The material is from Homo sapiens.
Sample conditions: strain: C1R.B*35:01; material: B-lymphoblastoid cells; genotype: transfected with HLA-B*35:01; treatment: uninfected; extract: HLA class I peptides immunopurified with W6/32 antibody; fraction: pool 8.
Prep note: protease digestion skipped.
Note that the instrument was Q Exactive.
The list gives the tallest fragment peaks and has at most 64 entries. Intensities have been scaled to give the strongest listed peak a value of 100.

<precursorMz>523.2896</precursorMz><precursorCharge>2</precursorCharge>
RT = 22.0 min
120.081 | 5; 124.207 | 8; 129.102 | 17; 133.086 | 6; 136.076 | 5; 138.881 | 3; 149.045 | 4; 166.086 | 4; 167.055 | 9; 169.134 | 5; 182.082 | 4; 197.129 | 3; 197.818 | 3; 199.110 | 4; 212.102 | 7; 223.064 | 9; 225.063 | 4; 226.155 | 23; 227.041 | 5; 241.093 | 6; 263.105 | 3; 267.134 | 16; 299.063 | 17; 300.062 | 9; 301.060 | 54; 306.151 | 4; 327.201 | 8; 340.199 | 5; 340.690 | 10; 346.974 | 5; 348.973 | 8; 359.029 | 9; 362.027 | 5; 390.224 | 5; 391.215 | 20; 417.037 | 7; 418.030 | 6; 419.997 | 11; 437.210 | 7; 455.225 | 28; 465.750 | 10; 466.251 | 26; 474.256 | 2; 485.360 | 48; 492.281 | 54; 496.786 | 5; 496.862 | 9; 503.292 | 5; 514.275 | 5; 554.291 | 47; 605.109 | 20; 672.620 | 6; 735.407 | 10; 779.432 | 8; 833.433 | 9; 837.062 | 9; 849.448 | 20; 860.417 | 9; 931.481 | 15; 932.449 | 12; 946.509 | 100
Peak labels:
492.281: y4
554.291: b5
455.225: PNKD internal
849.448: y7
267.134: y2
735.407: y6
327.201: PKT internal
169.134: a2
340.199: PNK internal
390.224: b7^2+
120.081: imm(F)
166.086: y1
197.129: b2
Proposed sequence: VPNKDPKTF, almost certain
Calculated mass: 1044.5604 Da
Intensity explained: 26%
Bond coverage: 5 of 8
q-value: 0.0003
From protein: E3 ubiquitin-protein ligase listerin (LTN1, O94822)
Position in protein: 1533-1541
Organism: Homo sapiens
Observed mass: 1044.565 Da